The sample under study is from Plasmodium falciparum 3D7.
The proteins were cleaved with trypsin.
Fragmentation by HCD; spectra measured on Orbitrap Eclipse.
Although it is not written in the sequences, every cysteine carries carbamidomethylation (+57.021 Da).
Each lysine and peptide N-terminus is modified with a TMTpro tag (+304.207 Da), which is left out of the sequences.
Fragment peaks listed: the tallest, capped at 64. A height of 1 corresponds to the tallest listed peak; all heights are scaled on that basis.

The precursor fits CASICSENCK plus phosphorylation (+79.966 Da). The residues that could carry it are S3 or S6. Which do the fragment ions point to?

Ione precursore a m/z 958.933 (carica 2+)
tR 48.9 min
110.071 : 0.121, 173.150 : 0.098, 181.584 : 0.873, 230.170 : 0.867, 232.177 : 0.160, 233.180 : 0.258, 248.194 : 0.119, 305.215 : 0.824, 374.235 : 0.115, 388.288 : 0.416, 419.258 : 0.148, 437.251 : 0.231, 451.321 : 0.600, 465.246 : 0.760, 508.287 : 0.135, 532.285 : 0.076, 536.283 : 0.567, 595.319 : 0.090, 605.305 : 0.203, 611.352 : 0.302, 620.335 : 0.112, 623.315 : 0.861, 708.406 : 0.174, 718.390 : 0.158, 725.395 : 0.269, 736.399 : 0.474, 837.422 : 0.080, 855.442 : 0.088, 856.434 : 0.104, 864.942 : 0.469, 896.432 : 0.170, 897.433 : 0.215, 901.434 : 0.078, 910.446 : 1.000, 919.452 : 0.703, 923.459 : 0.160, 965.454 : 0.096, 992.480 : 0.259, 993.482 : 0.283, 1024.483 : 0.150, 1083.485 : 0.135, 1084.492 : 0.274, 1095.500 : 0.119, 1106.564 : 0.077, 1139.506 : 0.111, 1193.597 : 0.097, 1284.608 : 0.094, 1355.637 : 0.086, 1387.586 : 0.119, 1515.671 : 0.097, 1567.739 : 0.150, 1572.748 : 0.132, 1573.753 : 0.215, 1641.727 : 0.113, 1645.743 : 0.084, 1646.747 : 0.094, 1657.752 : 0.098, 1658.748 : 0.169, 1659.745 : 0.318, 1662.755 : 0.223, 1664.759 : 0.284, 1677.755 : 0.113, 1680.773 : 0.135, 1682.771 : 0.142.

When tested against b3 at 623.315, b4 at 736.399 and b5 at 896.432, the placement at S6 holds and the placement at S3 does not. Answer: S6 (CASICS(+79.97)ENCK).

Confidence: 99%
Marked peaks:
305.215 tag ion
437.251 a1
451.321 y1
465.246 b1
508.287 a2
536.283 b2
595.319 a3
605.305 b3-H2O
611.352 y2
623.315 b3
708.406 a4
718.390 b4-H2O
725.395 y3
736.399 b4
896.432 b5
923.459 y5-H3PO4
965.454 b6-H3PO4
1083.485 y6-H3PO4